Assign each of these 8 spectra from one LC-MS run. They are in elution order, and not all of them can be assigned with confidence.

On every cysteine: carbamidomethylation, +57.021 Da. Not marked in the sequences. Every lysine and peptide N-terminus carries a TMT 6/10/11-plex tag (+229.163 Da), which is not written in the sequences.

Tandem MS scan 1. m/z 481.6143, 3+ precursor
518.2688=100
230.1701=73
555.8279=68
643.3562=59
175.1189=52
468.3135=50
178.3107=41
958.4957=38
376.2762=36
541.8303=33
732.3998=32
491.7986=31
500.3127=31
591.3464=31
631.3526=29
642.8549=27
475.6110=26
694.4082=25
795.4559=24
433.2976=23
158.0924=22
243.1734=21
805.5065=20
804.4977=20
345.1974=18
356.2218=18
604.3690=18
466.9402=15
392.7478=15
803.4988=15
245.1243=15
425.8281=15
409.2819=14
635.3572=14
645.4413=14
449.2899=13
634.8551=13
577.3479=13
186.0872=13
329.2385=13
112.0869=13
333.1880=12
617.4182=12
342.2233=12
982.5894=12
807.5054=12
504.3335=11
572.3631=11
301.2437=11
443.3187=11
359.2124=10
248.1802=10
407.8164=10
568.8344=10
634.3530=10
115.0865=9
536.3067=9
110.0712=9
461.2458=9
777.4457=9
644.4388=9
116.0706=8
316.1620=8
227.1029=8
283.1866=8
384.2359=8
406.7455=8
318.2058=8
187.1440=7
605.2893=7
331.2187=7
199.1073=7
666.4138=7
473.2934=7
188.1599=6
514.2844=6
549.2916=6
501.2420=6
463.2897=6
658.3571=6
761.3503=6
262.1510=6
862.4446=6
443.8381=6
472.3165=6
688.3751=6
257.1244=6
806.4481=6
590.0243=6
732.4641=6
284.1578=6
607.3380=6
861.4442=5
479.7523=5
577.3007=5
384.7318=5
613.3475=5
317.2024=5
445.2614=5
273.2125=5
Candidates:
  VRPETIGQASR: confident, 99%
Calculated mass: 1441.8204 Da
Mass error: +0.5 ppm
Intensity explained: 51%
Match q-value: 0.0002
Peak assignments: 112.0869 immonium R-NH3 | 158.0924 y1-NH3 | 175.1189 y1 | 186.0872 internal GQ | 199.1073 internal PE-CO | 227.1029 internal PE | 230.1701 cleaved tag | 243.1734 b2++ | 245.1243 y2-NH3 | 257.1244 internal GQA | 262.1510 y2 | 283.1866 b3-NH3++ | 301.2437 a1 | 316.1620 y3-NH3 | 329.2385 b1 | 333.1880 y3 | 356.2218 b4++ | 406.7455 b5++ | 461.2458 y4 | 463.2897 b6++ | 468.3135 b2-NH3 | 475.6110 prec-H2O+++ | 479.7523 y9++ | 491.7986 b7++ | 501.2420 y5-NH3 | 518.2688 y5 | 549.2916 y10-NH3++ | 555.8279 b8++ | 591.3464 b9++ | 613.3475 y6-H2O | 631.3526 y6 | 694.4082 b4-NH3 | 732.3998 y7 | 795.4559 b5-NH3 | 861.4442 y8 | 862.4446 y8 13C | 958.4957 y9 | 982.5894 b7

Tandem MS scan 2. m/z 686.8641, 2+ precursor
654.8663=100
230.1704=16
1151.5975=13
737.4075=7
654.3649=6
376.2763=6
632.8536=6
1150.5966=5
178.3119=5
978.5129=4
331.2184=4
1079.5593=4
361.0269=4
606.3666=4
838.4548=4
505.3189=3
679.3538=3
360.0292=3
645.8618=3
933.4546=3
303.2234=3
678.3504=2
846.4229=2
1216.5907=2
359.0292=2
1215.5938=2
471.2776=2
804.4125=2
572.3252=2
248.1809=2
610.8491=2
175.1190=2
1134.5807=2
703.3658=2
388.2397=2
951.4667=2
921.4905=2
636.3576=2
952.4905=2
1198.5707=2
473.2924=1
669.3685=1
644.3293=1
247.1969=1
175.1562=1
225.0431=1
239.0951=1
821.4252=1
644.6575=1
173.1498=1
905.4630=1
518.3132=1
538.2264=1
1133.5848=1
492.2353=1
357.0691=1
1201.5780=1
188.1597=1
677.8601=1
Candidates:
  TGM(ox)TMTEK: probable, 90%
Calculated mass: 1371.7144 Da
Mass error: -0.5 ppm
Intensity explained: 64%
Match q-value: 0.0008
Peak assignments: 230.1704 cleaved tag | 303.2234 a1 | 331.2184 b1 | 376.2763 y1 | 388.2397 b2 | 471.2776 b3-CH4SO | 505.3189 y2 | 572.3252 b4-CH4SO | 606.3666 y3 | 654.8663 prec-CH4SO++ | 677.8601 prec-H2O++ | 678.3504 prec-NH3++ | 703.3658 b5-CH4SO | 737.4075 y4 | 804.4125 b6-CH4SO | 821.4252 y5-NH3 | 838.4548 y5 | 921.4905 y6-CH4SO | 933.4546 b7-CH4SO | 978.5129 y7-CH4SO

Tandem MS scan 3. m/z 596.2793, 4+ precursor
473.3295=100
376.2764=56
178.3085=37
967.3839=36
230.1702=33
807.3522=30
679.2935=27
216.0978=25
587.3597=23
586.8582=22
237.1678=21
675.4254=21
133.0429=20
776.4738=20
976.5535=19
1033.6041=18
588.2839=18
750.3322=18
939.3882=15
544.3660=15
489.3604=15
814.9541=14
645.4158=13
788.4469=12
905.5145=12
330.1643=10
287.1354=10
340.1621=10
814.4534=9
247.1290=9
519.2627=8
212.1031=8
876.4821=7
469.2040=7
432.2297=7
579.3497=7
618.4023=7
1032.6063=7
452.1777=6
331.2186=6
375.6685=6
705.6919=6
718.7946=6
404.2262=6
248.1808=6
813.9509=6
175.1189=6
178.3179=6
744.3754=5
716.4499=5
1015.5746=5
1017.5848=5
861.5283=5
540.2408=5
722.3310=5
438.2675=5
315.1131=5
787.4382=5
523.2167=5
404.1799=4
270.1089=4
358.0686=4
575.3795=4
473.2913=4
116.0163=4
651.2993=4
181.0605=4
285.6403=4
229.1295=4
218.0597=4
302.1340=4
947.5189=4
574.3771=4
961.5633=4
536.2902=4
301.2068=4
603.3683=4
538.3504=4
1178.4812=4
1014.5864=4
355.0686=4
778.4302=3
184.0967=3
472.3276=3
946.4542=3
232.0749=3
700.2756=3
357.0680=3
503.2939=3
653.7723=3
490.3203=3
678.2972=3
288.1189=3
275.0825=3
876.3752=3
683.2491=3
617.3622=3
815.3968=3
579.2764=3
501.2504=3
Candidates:
  SDSCAGCPNQEACATAPK: confident, 99%
Calculated mass: 2381.0816 Da
Mass error: +2.7 ppm
Intensity explained: 46%
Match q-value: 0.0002
Organism: Arabidopsis thaliana
Peak assignments: 133.0429 immonium C(cam) | 230.1702 cleaved tag | 237.1678 y2++ | 315.1131 internal GCP | 340.1621 internal PNQ | 376.2764 y1 | 432.2297 b2 | 469.2040 internal PNQE | 473.3295 y2 | 501.2504 b3-H2O | 519.2627 b3 | 540.2408 internal PNQEA | 544.3660 y3 | 645.4158 y4 | 651.2993 a4 | 679.2935 b4 | 700.2756 internal PNQEAC | 716.4499 y5 | 722.3310 a5 | 750.3322 b5 | 807.3522 b6 | 876.4821 y6 | 939.3882 a7 | 947.5189 y7 | 967.3839 b7 | 1178.4812 b9

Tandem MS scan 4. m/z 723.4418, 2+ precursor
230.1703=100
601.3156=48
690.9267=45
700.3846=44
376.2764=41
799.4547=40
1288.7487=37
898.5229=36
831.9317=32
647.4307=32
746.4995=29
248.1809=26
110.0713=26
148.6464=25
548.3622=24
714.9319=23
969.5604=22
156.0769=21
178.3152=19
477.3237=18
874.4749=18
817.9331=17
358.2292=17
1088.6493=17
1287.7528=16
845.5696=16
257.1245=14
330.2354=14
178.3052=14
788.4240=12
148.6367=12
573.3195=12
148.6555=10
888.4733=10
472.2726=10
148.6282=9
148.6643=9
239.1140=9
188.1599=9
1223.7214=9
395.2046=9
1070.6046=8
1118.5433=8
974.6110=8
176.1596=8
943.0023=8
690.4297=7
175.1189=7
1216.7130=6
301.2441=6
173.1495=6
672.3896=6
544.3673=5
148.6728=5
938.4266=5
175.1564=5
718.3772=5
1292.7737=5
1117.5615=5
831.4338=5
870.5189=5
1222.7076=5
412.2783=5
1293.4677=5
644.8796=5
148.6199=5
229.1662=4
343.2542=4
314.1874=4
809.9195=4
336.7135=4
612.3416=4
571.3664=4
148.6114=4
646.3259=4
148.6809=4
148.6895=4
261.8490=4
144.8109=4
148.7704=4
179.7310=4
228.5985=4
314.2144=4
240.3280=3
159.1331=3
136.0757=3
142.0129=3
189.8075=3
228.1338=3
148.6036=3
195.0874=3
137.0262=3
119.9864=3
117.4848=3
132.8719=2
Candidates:
  QNEVVVATK: confident, 99%
Calculated mass: 1444.8655 Da
Mass error: +2.4 ppm
Intensity explained: 47%
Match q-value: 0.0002
Peak assignments: 230.1703 cleaved tag | 330.2354 a1 | 358.2292 b1 | 376.2764 y1 | 472.2726 b2 | 477.3237 y2 | 548.3622 y3 | 573.3195 a3 | 601.3156 b3 | 647.4307 y4 | 672.3896 a4 | 700.3846 b4 | 714.9319 prec-NH3++ | 746.4995 y5 | 799.4547 b5 | 845.5696 y6 | 898.5229 b6 | 969.5604 b7 | 974.6110 y7 | 1070.6046 b8 | 1088.6493 y8

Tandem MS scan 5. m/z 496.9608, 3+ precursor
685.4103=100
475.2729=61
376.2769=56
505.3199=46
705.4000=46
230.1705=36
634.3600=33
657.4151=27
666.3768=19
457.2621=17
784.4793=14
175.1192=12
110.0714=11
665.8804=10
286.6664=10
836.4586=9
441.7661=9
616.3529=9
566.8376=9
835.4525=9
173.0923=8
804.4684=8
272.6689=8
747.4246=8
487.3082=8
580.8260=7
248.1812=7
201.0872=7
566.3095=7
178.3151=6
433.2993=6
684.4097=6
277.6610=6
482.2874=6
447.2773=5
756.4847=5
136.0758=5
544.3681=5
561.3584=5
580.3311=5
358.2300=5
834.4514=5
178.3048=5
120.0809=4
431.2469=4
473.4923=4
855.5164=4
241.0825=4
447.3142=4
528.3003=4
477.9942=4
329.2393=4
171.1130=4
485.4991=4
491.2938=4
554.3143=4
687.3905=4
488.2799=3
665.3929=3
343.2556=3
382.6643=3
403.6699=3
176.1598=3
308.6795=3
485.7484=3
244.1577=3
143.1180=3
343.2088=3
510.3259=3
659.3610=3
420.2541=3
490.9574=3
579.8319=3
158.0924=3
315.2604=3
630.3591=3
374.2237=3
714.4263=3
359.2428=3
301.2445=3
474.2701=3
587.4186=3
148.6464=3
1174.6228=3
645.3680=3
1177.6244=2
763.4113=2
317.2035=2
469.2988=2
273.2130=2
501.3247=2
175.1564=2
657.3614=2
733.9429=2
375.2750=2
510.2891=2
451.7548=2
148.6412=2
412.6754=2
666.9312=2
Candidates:
  SGTPLVAEEK: confident, 99%
Calculated mass: 1487.8601 Da
Mass error: +0.3 ppm
Intensity explained: 61%
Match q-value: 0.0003
Peak assignments: 143.1180 internal VA-CO | 171.1130 internal VA | 173.0923 internal AE-CO | 201.0872 internal AE | 230.1705 cleaved tag | 244.1577 y2-H2O++ | 308.6795 y3-H2O++ | 317.2035 b1 | 374.2237 b2 | 376.2769 y1 | 447.2773 a3 | 457.2621 b3-H2O | 475.2729 b3 | 487.3082 y2-H2O | 490.9574 prec-H2O+++ | 491.2938 prec-H2O+++ 13C | 505.3199 y2 | 554.3143 b4-H2O | 616.3529 y3-H2O | 634.3600 y3 | 657.4151 a5 | 685.4103 b5 | 687.3905 y4-H2O | 705.4000 y4 | 756.4847 a6 | 784.4793 b6 | 804.4684 y5 | 855.5164 b7

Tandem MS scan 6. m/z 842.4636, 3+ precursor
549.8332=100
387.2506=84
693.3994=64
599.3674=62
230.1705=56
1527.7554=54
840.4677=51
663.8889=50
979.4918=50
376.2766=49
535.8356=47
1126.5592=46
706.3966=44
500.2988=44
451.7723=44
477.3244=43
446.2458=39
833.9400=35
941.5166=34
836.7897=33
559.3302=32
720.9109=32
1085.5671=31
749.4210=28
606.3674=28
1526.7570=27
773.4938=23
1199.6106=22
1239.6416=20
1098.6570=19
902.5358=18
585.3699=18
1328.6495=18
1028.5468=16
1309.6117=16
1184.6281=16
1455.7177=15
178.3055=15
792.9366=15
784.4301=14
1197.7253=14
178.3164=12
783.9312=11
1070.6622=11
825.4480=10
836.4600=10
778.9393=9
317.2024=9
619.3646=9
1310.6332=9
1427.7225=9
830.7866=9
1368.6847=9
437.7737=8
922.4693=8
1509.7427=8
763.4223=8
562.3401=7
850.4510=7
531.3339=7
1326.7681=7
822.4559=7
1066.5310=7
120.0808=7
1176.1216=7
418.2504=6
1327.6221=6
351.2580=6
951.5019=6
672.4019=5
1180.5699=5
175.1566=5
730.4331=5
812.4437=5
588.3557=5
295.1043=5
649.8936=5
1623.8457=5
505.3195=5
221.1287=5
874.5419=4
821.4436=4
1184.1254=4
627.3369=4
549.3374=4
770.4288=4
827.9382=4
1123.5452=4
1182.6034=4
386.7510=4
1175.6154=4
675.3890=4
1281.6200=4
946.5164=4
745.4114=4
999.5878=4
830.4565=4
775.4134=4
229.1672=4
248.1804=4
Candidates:
  AKDEPVVENGSTFSETK: confident, 99%
Calculated mass: 2524.3629 Da
Mass error: +2.4 ppm
Intensity explained: 59%
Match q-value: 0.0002
Peak assignments: 120.0808 immonium F | 230.1705 cleaved tag | 376.2766 y1 | 387.2506 b3++ | 451.7723 b4++ | 477.3244 y2 | 500.2988 b5++ | 549.8332 b6++ | 588.3557 y3-H2O | 599.3674 b7++ | 606.3674 y3 | 663.8889 b8++ | 675.3890 y4-H2O | 693.3994 y4 | 720.9109 b9++ | 749.4210 b10++ | 773.4938 b3 | 783.9312 b11-H2O++ | 784.4301 b11-NH3++ | 792.9366 b11++ | 822.4559 y5-H2O | 836.4600 prec-H2O+++ | 836.7897 prec-NH3+++ | 840.4677 y5 | 874.5419 a4 | 902.5358 b4 | 941.5166 y6 | 951.5019 b14-H2O++ | 999.5878 b5 | 1028.5468 y7 | 1070.6622 a6 | 1085.5671 y8 | 1098.6570 b6 | 1197.7253 b7 | 1199.6106 y9 | 1310.6332 y10-H2O | 1326.7681 b8 | 1328.6495 y10 | 1427.7225 y11 | 1623.8457 y13
Probable second peptide in the scan: SEIFGSESGGEK, 2+, precursor 842.95. Ions: 446.2458 b2 | 505.3195 y2 | 559.3302 b3 | 562.3401 y3 | 619.3646 y4 | 706.3966 b4 | 763.4223 b5 | 850.4510 b6 | 922.4693 y7 | 979.4918 b7 | 1066.5310 b8 | 1123.5452 b9 | 1126.5592 y9 | 1180.5699 b10 | 1239.6416 y10 | 1309.6117 b11 | 1368.6847 y11

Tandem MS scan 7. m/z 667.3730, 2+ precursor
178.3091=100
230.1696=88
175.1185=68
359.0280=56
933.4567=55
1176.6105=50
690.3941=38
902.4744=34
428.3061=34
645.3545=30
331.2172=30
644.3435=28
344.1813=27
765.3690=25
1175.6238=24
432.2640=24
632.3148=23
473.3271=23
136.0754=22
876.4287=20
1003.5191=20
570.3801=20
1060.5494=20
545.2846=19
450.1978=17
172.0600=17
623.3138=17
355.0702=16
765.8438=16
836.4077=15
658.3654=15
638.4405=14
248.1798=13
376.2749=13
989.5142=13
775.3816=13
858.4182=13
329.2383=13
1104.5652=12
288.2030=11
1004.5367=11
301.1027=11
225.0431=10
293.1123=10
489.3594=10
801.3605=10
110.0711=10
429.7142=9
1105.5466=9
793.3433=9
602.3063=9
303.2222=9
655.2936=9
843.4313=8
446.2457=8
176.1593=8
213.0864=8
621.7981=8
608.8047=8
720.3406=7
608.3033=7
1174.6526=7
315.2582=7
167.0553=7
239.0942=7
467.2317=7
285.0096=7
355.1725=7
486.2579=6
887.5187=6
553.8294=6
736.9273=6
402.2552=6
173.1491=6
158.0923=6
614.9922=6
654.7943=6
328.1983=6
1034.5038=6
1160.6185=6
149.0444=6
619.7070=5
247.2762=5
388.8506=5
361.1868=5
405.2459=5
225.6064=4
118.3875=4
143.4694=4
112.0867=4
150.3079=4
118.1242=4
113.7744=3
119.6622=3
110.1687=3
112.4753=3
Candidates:
  TTPDMTLAVR: confident, 99%
Calculated mass: 1332.7274 Da
Mass error: +3.0 ppm
Intensity explained: 30%
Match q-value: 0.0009
Peak assignments: 112.0867 immonium R-NH3 | 158.0923 y1-NH3 | 175.1185 y1 | 230.1696 cleaved tag | 303.2222 a1 | 328.1983 y3-NH3 | 331.2172 b1 | 432.2640 b2 | 644.3435 b4 | 658.3654 prec-H2O++ | 690.3941 y6 | 775.3816 b5 | 858.4182 b6-H2O | 876.4287 b6 | 902.4744 y8 | 989.5142 b7 | 1003.5191 y9 | 1060.5494 b8

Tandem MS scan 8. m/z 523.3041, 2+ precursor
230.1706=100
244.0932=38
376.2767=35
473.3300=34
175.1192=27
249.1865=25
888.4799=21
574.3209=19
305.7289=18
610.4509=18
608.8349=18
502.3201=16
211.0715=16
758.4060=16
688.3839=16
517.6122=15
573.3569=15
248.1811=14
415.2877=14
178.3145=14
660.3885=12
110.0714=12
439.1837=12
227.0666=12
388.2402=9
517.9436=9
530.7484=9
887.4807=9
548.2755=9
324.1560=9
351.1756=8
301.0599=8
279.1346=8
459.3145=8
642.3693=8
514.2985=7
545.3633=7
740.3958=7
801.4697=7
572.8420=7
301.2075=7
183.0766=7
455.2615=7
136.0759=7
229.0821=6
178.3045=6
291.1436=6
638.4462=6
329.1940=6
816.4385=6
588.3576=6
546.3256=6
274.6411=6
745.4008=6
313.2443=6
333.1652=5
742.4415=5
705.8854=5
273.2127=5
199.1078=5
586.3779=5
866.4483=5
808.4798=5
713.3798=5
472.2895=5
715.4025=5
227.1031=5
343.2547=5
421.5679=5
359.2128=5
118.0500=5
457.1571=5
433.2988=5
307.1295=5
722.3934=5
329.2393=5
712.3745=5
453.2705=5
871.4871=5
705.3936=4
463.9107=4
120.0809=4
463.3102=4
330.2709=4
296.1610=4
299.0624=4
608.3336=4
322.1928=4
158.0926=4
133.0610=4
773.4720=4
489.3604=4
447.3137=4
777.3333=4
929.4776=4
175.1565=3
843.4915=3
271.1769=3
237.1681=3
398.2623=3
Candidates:
  ASWPSIR: likely, 80%
Peak assignments: 158.0926 y1-NH3 | 175.1192 y1 | 230.1706 cleaved tag | 271.1769 y2-NH3 | 273.2127 a1 | 301.2075 b1 | 388.2402 b2 | 455.2615 y4-NH3 | 472.2895 y4 | 514.2985 prec-H2O++ | 546.3256 a3 | 574.3209 b3 | 740.3958 b5-H2O | 745.4008 y6 | 758.4060 b5 | 843.4915 a6 | 871.4871 b6

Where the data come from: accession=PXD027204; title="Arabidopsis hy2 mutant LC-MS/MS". This one is from Arabidopsis thaliana. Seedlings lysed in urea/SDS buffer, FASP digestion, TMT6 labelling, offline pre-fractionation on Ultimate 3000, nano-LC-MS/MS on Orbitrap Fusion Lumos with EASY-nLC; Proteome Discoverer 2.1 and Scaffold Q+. Conditions of this sample: strain: Col-4; material: seedlings; genotype: wild type; medium: half-strength Murashige and Skoog, 1% sucrose, agar; fraction: 5. The digesting enzyme was trypsin. Acquisition: HCD on Orbitrap Fusion Lumos.